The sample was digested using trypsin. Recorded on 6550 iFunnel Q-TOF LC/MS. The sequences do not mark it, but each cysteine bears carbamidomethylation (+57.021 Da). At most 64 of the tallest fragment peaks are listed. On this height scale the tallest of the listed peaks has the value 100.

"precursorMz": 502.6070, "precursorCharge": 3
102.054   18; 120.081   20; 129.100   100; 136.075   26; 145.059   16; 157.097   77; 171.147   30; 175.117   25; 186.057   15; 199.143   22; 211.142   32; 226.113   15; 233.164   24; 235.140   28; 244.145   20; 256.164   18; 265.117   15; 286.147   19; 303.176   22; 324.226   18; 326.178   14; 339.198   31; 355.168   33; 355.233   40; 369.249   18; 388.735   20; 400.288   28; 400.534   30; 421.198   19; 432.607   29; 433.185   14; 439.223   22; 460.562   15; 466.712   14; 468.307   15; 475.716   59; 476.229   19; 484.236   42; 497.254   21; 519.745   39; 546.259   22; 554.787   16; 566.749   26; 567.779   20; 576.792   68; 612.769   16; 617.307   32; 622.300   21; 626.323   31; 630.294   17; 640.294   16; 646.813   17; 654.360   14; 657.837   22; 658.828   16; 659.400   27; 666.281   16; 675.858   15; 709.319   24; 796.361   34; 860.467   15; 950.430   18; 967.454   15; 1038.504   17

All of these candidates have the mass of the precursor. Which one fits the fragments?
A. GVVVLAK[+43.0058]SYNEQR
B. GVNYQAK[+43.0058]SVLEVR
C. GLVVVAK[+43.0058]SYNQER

Answer: A, GVVVLAK[+43.0058]SYNEQR.

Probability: 90%
Peak identities: 175.117 = y1 | 303.176 = y2 | 546.259 = y4 | 709.319 = y5 | 355.168 = y5²⁺ | 796.361 = y6 | 967.454 = y7 | 484.236 = y7²⁺ | 1038.504 = y8 | 519.745 = y8²⁺ | 157.097 = b2 | 256.164 = b3 | 355.233 = b4 | 286.147 = y2-NH3 | 950.430 = y7-NH3 | 475.716 = y7-NH3²⁺ | 567.779 = y9-NH3²⁺ | 617.307 = y10-NH3²⁺ | 657.837 = b12-NH3²⁺ | 129.100 = a2 | 171.147 = internal VV-CO | 199.143 = internal VV | 102.054 = immonium E | 136.075 = immonium Y